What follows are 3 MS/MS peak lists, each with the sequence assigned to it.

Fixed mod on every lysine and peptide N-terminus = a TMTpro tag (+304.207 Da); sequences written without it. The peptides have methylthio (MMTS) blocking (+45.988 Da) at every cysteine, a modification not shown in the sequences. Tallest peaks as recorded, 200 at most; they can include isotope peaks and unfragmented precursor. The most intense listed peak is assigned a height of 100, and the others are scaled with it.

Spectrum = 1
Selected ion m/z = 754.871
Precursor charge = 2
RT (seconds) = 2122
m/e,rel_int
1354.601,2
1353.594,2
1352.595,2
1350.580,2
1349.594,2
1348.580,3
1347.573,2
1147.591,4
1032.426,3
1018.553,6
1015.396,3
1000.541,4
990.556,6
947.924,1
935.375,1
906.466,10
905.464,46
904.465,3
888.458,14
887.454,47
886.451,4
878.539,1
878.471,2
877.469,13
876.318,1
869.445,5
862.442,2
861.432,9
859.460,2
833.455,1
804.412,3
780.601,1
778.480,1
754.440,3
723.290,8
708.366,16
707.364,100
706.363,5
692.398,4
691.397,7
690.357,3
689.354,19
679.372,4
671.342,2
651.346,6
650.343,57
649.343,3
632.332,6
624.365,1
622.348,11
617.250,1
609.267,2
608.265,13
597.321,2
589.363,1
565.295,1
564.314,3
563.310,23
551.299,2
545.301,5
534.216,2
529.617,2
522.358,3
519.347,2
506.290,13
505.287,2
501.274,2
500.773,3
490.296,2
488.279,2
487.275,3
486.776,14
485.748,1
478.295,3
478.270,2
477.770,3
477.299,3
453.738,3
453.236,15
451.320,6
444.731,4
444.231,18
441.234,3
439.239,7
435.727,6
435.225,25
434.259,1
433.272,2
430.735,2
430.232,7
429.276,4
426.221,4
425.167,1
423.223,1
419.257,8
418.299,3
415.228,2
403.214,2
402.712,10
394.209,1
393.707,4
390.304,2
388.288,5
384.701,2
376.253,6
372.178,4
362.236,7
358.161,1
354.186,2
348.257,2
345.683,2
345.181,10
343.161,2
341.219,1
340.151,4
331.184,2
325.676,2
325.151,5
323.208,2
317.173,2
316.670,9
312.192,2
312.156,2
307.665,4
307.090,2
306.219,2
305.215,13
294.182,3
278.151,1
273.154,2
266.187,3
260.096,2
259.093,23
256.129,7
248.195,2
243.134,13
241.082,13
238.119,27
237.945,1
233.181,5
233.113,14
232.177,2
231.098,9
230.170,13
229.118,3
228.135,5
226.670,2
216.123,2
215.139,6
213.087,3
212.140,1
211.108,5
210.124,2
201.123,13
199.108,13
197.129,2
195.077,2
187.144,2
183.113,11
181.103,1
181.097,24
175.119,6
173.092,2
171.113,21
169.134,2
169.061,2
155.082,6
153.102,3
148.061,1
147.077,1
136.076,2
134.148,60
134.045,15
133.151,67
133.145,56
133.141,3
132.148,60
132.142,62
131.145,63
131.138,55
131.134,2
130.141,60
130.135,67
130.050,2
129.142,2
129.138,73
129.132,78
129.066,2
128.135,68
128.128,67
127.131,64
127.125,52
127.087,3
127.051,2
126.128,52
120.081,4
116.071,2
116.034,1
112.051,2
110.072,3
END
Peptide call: GGSGSGPTIEEVD 99%
Modified residues: only the fixed ones
Theoretical neutral mass: 1507.7327 Da
Matched intensity: 72%
Bond coverage: 11 of 12
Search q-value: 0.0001
Species: Homo sapiens
Fragment matches: y2 (233.113) | b1 (362.236) | b2 (419.257) | b3 (506.290) | b4 (563.310) | b5 (650.343) | b6 (707.364) | b7 (804.412) | b8 (905.464) | b9 (1018.553) | b10 (1147.591) | y1-H2O (116.034) | b4-H2O (545.301) | b5-H2O (632.332) | b6-H2O (689.354) | b8-H2O (887.454) | b9-H2O (1000.541) | a3 (478.295) | a5 (622.348) | a6 (679.372) | a8 (877.469) | a9 (990.556) | internal-GPT-H2O (238.119) | internal-GPT (256.129) | internal-PTI-H2O (294.182) | internal-PTI (312.192) | internal-EEV-H2O (340.151) | internal-SGPT (343.161) | internal-EEV (358.161) | internal-IEE (372.178) | internal-PTIE (441.234) | whole tag (305.215) | reporter (126.128) | reporter (127.125) | reporter (127.131) | reporter (128.128) | reporter (128.135) | reporter (129.132) | reporter (129.138) | reporter (129.142) | reporter (130.135) | reporter (130.141) | reporter (131.134) | reporter (131.138) | reporter (131.145) | reporter (132.142) | reporter (132.148) | reporter (133.141) | reporter (133.145) | reporter (133.151) | reporter (134.148) | whole tag M+1 (306.219) | b4 M+1 (564.314) | b5 M+1 (651.346) | b6-H2O M+1 (690.357) | b6 M+1 (708.366) | a8 M+1 (878.471) | b8-H2O M+1 (888.458) | b8 M+1 (906.466)

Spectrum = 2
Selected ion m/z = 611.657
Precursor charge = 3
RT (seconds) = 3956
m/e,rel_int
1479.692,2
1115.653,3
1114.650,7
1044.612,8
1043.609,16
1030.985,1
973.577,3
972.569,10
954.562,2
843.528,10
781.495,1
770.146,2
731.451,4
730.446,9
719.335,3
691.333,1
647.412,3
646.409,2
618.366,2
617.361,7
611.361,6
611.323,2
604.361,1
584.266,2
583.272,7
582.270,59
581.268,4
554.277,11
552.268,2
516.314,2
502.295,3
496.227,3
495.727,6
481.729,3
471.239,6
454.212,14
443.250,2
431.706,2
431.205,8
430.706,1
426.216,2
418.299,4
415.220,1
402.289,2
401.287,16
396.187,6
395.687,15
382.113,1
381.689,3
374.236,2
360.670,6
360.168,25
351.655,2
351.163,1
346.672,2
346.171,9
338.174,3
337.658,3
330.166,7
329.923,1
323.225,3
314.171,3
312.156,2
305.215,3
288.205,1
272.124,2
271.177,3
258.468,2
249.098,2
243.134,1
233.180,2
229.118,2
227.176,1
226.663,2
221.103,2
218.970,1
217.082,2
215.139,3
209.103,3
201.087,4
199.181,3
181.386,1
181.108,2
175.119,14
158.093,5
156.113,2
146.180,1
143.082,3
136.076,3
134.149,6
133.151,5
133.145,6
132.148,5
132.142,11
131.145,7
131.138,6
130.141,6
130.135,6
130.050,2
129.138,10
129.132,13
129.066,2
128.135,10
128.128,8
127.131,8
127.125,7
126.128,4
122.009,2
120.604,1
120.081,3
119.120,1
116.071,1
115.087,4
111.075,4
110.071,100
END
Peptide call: CQHAAEIITDLLR 99%
Modified residues: only the fixed ones
Theoretical neutral mass: 1831.9609 Da
Matched intensity: 85%
Bond coverage: 12 of 12
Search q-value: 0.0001
Species: Homo sapiens
Fragment matches: y1 (175.119) | y2 (288.205) | y3 (401.287) | y4 (516.314) | y5 (617.361) | y6 (730.446) | y7 (843.528) | y8 (972.569) | y9 (1043.609) | y10 (1114.650) | b1 (454.212) | b2 (582.270) | b3 (719.335) | b3 2+ (360.168) | b4 2+ (395.687) | b5 2+ (431.205) | b6 2+ (495.727) | b7 2+ (552.268) | y1-NH3 (158.093) | y2-NH3 (271.177) | y8-H2O (954.562) | b3-H2O 2+ (351.163) | b3-NH3 2+ (351.655) | a1 (426.216) | a2 (554.277) | a3 (691.333) | internal-AA-CO (115.087) | internal-AA (143.082) | internal-HA-CO (181.108) | internal-II-CO (199.181) | internal-AE (201.087) | internal-HA (209.103) | internal-IT (215.139) | internal-TD (217.082) | internal-II (227.176) | internal-DL (229.118) | internal-EI (243.134) | internal-AAE (272.124) | internal-ITD-H2O (312.156) | internal-AEI (314.171) | internal-ITD (330.166) | internal-IITD (443.250) | immonium H (110.071) | whole tag (305.215) | reporter (126.128) | reporter (127.125) | reporter (127.131) | reporter (128.128) | reporter (128.135) | reporter (129.132) | reporter (129.138) | reporter (130.135) | reporter (130.141) | reporter (131.138) | reporter (131.145) | reporter (132.142) | reporter (132.148) | reporter (133.145) | reporter (133.151) | reporter (134.149) | immonium H M+1 (111.075) | b3 2+ M+1 (360.670) | b4 2+ M+1 (396.187) | y3 M+1 (402.289) | b5 2+ M+1 (431.706) | b6 2+ M+1 (496.227) | b2 M+1 (583.272) | y5 M+1 (618.366) | y6 M+1 (731.451) | y8 M+1 (973.577) | y9 M+1 (1044.612) | y10 M+1 (1115.653)

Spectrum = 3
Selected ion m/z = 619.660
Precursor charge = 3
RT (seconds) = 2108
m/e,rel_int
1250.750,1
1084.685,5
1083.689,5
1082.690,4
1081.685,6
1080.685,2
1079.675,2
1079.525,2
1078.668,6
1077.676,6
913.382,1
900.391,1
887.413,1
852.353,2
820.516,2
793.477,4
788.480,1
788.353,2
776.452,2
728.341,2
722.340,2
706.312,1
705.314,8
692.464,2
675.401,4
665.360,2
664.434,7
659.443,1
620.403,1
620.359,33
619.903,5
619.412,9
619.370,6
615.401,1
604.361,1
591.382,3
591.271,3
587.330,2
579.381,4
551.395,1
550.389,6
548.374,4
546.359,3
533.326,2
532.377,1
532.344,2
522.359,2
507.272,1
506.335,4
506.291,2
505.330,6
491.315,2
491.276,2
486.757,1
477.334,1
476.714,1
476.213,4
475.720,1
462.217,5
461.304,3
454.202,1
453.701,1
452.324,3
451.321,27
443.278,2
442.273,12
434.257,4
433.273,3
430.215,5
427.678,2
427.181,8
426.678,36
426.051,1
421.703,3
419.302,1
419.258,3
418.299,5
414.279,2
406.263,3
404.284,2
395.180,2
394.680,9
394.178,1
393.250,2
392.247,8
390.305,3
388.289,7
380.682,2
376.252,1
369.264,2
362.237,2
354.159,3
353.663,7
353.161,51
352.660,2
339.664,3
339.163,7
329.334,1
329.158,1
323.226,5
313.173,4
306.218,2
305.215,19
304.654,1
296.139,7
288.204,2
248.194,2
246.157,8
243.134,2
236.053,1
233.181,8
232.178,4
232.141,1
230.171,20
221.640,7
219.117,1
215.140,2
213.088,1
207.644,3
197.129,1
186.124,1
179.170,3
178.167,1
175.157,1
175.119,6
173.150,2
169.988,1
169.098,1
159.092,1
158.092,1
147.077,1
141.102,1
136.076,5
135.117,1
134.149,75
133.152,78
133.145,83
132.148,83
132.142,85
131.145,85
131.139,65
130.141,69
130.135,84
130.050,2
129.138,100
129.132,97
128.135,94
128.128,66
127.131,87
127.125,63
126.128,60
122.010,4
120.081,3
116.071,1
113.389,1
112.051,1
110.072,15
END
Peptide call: HCNM[Oxidation]VLENVK 99%
Modified residues: oxidation on M4
Theoretical neutral mass: 1855.9604 Da
Matched intensity: 81%
Bond coverage: 9 of 9
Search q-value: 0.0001
Species: Homo sapiens
Fragment matches: y1 (451.321) | y2 (550.389) | y3 (664.434) | y4 (793.477) | b1 (442.273) | b1 2+ (221.640) | b2 (591.271) | b2 2+ (296.139) | b3 (705.314) | b3 2+ (353.161) | b4 (852.353) | b4 2+ (426.678) | b5 2+ (476.213) | y2-H2O (532.377) | y4-NH3 (776.452) | b4-CH4SO (788.353) | a1 (414.279) | internal-LE-CO (215.140) | internal-LE (243.134) | immonium H (110.072) | whole tag (305.215) | reporter (126.128) | reporter (127.125) | reporter (127.131) | reporter (128.128) | reporter (128.135) | reporter (129.132) | reporter (129.138) | reporter (130.135) | reporter (130.141) | reporter (131.139) | reporter (131.145) | reporter (132.142) | reporter (132.148) | reporter (133.145) | reporter (133.152) | reporter (134.149) | whole tag M+1 (306.218) | b3 2+ M+1 (353.663) | b4 2+ M+1 (427.181) | b1 M+1 (443.278) | y1 M+1 (452.324) | b5 2+ M+1 (476.714) | y2 M+1 (551.395) | b3 M+1 (706.312)

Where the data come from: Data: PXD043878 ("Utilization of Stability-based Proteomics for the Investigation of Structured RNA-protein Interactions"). This one is from Homo sapiens. Experimental condition: strain: LNCaP; material: nuclear lysate. Proteolysis was carried out with trypsin. Acquired on Orbitrap Exploris 480 with HCD.